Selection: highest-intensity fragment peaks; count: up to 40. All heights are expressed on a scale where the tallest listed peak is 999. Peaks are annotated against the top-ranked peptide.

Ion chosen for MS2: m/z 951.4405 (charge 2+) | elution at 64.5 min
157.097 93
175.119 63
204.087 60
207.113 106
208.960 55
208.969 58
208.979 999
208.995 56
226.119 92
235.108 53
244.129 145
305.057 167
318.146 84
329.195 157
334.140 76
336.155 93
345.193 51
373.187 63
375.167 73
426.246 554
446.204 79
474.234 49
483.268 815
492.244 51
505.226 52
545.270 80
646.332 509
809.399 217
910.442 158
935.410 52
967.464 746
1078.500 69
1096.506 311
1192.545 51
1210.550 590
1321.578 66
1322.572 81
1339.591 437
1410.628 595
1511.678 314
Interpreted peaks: y1+ +R (175.119), y3+ +PG (329.195), y4+ +P (426.246), y5+ +G (483.268), y6+ +Y (646.332), y7+ +Y (809.399), y8+ +T (910.442), y9+ +G (967.464), y10+ +E (1096.506), y11+ +N (1210.550), y12+ +E (1339.591), y13+ +A (1410.628), y14+ +T (1511.678), b2+ +GV (157.097), b3+ +S (244.129), b5+ +FT (492.244), b9+ (935.410), y10-H2O+ (1078.500), y11-H2O+ (1192.545), y12-H2O+ (1321.578), y12-NH3+ (1322.572), b3-H2O+ (226.119), b4-H2O+ (373.187), b5-H2O+ (474.234), b6-H2O+ (545.270), int SF-CO (207.113), int SF (235.108), int YGP (318.146), int SFT (336.155)
Ranked matches:
1) GVSFTAENEGTYYGPPGR [very strong, 99%]
Monoisotopic mass: 1900.8592 Da | Bonds covered: 15 of 17 | Protein: Ceruloplasmin (Cp, Q61147) | Precursor neutral mass: 1900.866 Da | Termini: one end was not made by the enzyme

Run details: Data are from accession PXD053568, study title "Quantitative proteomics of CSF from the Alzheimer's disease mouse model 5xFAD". Organism: Mus musculus. Experimental condition: material: cerebrospinal fluid. The digest was prepared with trypsin. Fragmentation was carried out by HCD, with Q Exactive HF as the instrument.